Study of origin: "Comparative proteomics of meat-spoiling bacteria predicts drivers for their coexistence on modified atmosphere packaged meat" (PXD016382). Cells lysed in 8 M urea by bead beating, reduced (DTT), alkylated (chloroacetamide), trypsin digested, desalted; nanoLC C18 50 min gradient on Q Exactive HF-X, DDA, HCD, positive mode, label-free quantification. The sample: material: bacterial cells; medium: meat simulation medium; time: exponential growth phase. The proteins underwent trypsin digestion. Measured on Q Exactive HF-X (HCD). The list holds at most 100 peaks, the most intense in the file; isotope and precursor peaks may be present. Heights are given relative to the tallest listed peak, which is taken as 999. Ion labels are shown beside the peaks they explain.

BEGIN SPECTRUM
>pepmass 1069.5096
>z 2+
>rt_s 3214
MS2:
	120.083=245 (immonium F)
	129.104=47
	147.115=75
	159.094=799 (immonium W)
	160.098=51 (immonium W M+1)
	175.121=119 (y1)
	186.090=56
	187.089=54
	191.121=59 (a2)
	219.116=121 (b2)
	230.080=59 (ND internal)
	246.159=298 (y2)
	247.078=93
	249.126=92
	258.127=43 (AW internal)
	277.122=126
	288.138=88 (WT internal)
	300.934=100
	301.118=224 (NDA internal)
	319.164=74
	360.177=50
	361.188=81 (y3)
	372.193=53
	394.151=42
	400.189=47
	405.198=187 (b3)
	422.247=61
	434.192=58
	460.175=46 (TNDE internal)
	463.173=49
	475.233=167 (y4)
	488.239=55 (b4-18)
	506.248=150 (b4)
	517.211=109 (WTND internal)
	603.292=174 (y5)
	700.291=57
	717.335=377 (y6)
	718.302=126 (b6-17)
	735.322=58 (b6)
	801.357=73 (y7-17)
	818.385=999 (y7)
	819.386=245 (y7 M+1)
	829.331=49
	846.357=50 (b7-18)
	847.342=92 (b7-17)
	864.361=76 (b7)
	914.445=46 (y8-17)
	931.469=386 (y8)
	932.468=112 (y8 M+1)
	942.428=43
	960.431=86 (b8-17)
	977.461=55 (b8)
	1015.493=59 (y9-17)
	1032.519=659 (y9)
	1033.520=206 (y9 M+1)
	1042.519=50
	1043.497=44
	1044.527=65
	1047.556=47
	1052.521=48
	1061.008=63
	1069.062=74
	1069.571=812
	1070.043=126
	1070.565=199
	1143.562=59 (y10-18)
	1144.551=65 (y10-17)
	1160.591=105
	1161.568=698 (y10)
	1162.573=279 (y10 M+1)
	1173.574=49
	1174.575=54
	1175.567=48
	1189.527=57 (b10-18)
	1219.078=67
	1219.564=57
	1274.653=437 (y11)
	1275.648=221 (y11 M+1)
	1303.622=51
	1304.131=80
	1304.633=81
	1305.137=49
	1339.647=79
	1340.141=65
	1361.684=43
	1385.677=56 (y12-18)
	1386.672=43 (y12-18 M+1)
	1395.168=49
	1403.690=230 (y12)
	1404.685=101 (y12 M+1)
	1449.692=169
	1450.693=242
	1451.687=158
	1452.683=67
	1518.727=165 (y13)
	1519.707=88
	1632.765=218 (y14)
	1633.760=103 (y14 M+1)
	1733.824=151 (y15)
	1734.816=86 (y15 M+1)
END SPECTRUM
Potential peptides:
- FAWTNDELETITNQNDAR (high)
Mods: none
Elemental formula: C91H136N26O34
Mass error: +15.6 ppm
Bond coverage: 16 of 17
Measured neutral mass: 2137.005 Da
Residues the ladder does not order: F1-A2